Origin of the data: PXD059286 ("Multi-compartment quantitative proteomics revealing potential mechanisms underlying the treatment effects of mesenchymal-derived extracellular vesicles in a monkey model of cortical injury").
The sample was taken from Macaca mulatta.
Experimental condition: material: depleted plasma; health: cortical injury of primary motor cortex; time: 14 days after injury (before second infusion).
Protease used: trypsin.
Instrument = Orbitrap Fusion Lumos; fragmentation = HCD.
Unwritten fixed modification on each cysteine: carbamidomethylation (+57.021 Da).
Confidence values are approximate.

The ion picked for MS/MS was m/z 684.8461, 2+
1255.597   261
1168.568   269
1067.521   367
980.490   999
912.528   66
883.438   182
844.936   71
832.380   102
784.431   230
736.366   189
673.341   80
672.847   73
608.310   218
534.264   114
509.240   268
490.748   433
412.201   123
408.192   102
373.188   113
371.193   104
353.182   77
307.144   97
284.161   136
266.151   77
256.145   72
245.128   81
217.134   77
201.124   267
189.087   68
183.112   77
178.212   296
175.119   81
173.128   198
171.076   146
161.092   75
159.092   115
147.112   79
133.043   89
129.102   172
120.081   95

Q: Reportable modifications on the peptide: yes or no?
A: No, none to report.

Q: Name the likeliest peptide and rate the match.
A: ISTSPFQVTTCK (confidence 99%)

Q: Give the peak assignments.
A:
- 980.490: y8+
- 490.748: y8++
- 1067.521: y9+
- 1168.568: y10+
- 509.240: y4+
- 201.124: b2+
- 1255.597: y11+
- 608.310: y5+
- 173.128: a2+
- 736.366: y6+
- 883.438: y7+
- 129.102: y1-H2O+
- 171.076: int ST-H2O
- 284.161: b3-H2O+
- 534.264: y9++
- 373.188: int PFQ
- 371.193: b4-H2O+
- 408.192: y3+
- 307.144: y2+
- 120.081: imm. F
- 133.043: imm. C(cam)
- 245.128: int PF
- 147.112: y1+
- 183.112: b2-H2O+
- 217.134: int PF-CO
- 161.092: int ST-CO
- 189.087: int ST

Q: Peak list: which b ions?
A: b2.

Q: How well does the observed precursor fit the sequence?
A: Using the theoretical m/z of 684.8450, one obtains an error of +1.6 ppm.